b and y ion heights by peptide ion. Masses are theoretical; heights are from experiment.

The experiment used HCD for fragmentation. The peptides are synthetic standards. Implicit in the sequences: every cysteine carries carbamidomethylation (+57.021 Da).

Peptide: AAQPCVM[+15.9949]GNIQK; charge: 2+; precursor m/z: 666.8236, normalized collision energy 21
143.081 9 = b2+
147.113 4 = y1+
271.140 39 = b3+
275.171 4 = y2+
368.193 1 = b4+
388.255 1 = y3+
483.231 1 = y8++
528.224 1 = b5+
531.757 100 = y9++
559.320 5 = y5+
595.786 27 = y10++
627.292 3 = b6+
631.305 2 = y11++
706.355 7 = y6+
774.327 2 = b7+
805.424 2 = y7+
965.454 2 = y8+
1058.476 2 = b10+
1062.507 93 = y9+
1186.534 2 = b11+

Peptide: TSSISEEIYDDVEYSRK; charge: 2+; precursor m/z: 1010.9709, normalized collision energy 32
147.113 5 = y1+
189.087 10 = b2+
276.119 18 = b3+
303.214 3 = y2+
389.203 4 = b4+
390.246 9 = y3+
476.235 3 = b5+
553.309 22 = y4+
587.772 2 = y9++
605.278 3 = b6+
682.352 18 = y5+
708.836 4 = y11++
734.320 7 = b7+
773.357 2 = y12++
781.420 37 = y6+
816.873 14 = y13++
847.404 3 = b8+
873.415 5 = y14++
896.447 39 = y7+
916.931 5 = y15++
960.447 4 = y16++
1011.474 70 = y8+
1174.537 100 = y9+
1240.522 2 = b11+
1287.622 50 = y10+
1416.664 38 = y11+
1545.707 25 = y12+
1632.739 59 = y13+
1745.823 4 = y14+
1832.855 3 = y15+

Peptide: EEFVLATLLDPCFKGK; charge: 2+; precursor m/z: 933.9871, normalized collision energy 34
147.113 3 = y1+
204.134 5 = y2+
259.092 33 = b2+
332.229 8 = y3+
406.161 36 = b3+
479.298 6 = y4+
505.229 19 = b4+
618.313 4 = b5+
625.334 2 = y11++
639.328 3 = y5+
681.876 2 = y12++
689.350 3 = b6+
736.381 100 = y6+
851.408 15 = y7+
964.492 14 = y8+
1016.566 1 = b9+
1077.576 10 = y9+
1178.624 25 = y10+
1249.661 29 = y11+
1362.745 22 = y12+
1461.813 4 = y13+
1608.882 2 = y14+

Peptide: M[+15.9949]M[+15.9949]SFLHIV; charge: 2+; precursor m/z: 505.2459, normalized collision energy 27
118.086 5 = y1+
231.170 22 = y2+
295.078 22 = b2+
368.229 19 = y3+
382.110 4 = b3+
390.164 100 = b6++
431.728 3 = y7++
446.706 22 = b7++
481.313 11 = y4+
529.179 6 = b4+
628.382 18 = y5+
642.263 24 = b5+
779.321 35 = b6+
862.449 10 = y7+

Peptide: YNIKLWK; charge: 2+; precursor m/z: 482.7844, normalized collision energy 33
147.113 67 = y1+
278.114 100 = b2+
333.192 74 = y2+
344.231 4 = y5++
391.198 29 = b3+
401.253 29 = y6++
446.276 51 = y3+
519.293 13 = b4+
574.371 68 = y4+
632.377 31 = b5+
687.455 82 = y5+
801.498 59 = y6+
818.456 9 = b6+

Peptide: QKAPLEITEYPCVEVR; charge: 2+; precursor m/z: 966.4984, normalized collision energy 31
175.119 11 = y1+
257.161 23 = b2+
274.187 21 = y2+
328.198 100 = b3+
403.230 12 = y3+
667.377 3 = b6+
759.382 78 = y6+
780.461 3 = b7+
802.903 13 = y13++
838.422 10 = y14++
902.469 3 = y15++
922.445 60 = y7+
1051.488 31 = y8+
1152.535 79 = y9+
1265.620 44 = y10+
1394.662 23 = y11+
1507.746 4 = y12+
1604.799 53 = y13+
1675.836 9 = y14+

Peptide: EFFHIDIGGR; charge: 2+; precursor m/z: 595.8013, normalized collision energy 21
175.119 4 = y1+
277.118 24 = b2+
289.162 21 = y3+
384.212 62 = y7++
402.246 63 = y4+
424.187 9 = b3+
457.746 100 = y8++
517.273 56 = y5+
531.280 32 = y9++
561.246 35 = b4+
630.357 62 = y6+
674.330 28 = b5+
767.416 48 = y7+
789.357 39 = b6+
902.441 10 = b7+
914.484 17 = y8+

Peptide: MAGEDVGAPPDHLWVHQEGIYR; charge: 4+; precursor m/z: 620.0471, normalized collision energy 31
175.119 4 = y1+
203.085 19 = b2+
260.106 7 = b3+
338.182 2 = y2+
389.149 3 = b4+
451.728 7 = y7++
479.918 1 = y11+++
504.176 3 = b5+
508.288 7 = y4+
550.611 6 = y13+++
582.962 66 = y14+++
594.301 2 = y9++
606.641 2 = y15+++
625.648 4 = y16+++
637.330 7 = y5+
650.844 3 = y10++
658.671 3 = y17+++
660.266 1 = b7+
719.373 10 = y11++
731.303 1 = b8+
765.389 10 = y6+
776.886 4 = y12++
825.413 23 = y13++
873.939 100 = y14++
902.448 11 = y7+
909.458 5 = y15++
937.968 25 = y16++
987.503 4 = y17++
1001.516 6 = y8+
1045.016 3 = y18++
1187.596 9 = y9+
1300.680 3 = y10+
1437.739 2 = y11+
1649.818 1 = y13+

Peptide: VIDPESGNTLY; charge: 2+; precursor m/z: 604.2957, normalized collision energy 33
182.081 100 = y1+
213.160 26 = b2+
295.165 16 = y2+
328.187 18 = b3+
554.282 9 = b5+
641.314 6 = b6+
654.309 2 = y6+
698.336 8 = b7+
783.352 3 = y7+
812.378 18 = b8+
880.405 3 = y8+
913.426 33 = b9+
1026.510 6 = b10+

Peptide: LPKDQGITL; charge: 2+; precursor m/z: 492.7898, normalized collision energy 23
132.102 16 = y1+
211.144 7 = b2+
233.150 100 = y2+
339.239 2 = b3+
346.234 1 = y3+
376.719 7 = b7++
403.255 1 = y4+
427.243 47 = b8++
436.248 72 = y8++
454.266 3 = b4+
531.314 2 = y5+
582.325 5 = b5+
639.346 14 = b6+
646.341 1 = y6+
752.430 92 = b7+
774.436 16 = y7+
853.478 21 = b8+
871.488 30 = y8+

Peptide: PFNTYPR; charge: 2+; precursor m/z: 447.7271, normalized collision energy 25
175.119 3 = y1+
245.128 26 = b2+
272.172 8 = y2+
359.171 9 = b3+
435.235 9 = y3+
460.219 2 = b4+
536.283 19 = y4+
650.326 100 = y5+
797.394 64 = y6+